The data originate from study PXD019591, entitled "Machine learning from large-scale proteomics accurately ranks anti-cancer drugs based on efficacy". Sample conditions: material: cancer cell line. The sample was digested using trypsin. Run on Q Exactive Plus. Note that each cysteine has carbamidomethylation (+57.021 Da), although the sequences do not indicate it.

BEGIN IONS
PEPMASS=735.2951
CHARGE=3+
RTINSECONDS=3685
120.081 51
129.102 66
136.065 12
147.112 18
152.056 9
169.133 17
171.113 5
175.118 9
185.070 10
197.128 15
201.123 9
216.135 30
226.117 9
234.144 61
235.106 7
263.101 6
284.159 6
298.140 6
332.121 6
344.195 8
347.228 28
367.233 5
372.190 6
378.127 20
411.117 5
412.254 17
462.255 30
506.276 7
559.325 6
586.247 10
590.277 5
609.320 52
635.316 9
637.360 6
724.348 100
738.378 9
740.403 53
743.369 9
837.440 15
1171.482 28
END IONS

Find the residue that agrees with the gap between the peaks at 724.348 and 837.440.
A residue mass of 113.084, that of leucine or isoleucine (L/I), matches the observed gap of 113.092.

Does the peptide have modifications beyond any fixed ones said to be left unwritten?
The answer is yes: phosphorylation on S6 and phosphorylation on S10.

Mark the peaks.
y1+ +K (147.112); y2+ +S (234.144); y3+ +I (347.228); y4+ +D (462.255); y5+ +F (609.320); y6+ +D (724.348); y7+ +L (837.440); b2+ +KS (216.135); b4+ +PV (412.254); b5+ +F (559.325); y1-H2O+ (129.102); b7-H3PO4+ (743.369); b7-H3PO4++ (372.190); PV-CO internal (169.133); PV internal (197.128); IS internal (201.123); DF-CO internal (235.106); DF internal (263.101); SPV internal (284.159); PVF internal (344.195); DFD internal (378.127); imm(F) (120.081)

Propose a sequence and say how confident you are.
KSPVFS(ph)DEDS(ph)DLDFDISK [99%]